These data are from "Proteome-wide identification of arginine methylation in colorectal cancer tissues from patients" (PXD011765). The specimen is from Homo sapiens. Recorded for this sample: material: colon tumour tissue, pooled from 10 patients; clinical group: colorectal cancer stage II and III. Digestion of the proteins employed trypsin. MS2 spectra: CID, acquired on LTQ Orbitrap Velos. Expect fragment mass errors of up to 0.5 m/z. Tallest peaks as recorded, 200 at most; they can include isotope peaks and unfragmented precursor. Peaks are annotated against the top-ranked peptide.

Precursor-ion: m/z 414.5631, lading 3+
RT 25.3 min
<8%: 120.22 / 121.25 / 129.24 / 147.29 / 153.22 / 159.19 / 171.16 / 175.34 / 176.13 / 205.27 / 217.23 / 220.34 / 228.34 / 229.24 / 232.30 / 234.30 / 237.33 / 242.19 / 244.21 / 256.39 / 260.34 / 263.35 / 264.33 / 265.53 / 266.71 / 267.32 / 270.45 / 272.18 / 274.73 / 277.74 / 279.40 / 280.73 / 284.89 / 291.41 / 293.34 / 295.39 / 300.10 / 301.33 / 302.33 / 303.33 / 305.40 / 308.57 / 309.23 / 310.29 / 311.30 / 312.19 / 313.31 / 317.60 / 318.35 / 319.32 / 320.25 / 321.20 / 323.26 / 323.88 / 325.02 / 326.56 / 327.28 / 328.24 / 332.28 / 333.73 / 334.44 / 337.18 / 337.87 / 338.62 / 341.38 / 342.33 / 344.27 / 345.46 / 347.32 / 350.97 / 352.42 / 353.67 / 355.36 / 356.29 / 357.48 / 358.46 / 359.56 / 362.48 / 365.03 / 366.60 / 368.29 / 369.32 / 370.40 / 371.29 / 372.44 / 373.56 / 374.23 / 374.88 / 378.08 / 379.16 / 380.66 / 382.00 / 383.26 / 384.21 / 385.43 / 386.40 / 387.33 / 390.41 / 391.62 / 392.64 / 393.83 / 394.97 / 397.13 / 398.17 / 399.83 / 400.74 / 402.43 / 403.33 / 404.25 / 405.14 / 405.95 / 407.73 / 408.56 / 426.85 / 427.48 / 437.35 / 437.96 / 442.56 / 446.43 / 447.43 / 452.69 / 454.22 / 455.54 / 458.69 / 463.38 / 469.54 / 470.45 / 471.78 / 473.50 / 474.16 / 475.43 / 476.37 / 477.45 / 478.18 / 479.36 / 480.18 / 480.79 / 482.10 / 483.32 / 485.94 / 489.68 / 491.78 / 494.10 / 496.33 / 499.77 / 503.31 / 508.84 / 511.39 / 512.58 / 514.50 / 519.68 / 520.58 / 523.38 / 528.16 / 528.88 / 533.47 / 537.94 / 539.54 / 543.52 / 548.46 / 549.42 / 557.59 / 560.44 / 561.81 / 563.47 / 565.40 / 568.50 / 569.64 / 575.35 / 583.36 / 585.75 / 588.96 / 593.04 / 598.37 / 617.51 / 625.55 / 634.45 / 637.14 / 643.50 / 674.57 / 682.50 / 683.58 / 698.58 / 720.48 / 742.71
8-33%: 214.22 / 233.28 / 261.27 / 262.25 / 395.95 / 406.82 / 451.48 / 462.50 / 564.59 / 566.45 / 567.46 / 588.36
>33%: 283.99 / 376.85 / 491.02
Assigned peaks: 426.85 is y(9)^2, 462.50 is y(10)^2, 491.02 is y(11)^2, 564.59 is y(12)^2, 376.85 is y(12)^3, 395.95 is y(13)^3, 319.32 is b(4), 451.48 is b(11)^2, 548.46 is b(13)^2, 120.22 is imm(F)
Shortlist: {"GGFGAR[+14.0157]GGGGLPPK": "very strong"}
Modified residues: methylation on R6
Formula: C55H88N18O15
Error: -0.1 ppm
Matched intensity: 41%
Taxon: Homo sapiens
Precursor neutral mass: 1240.667 Da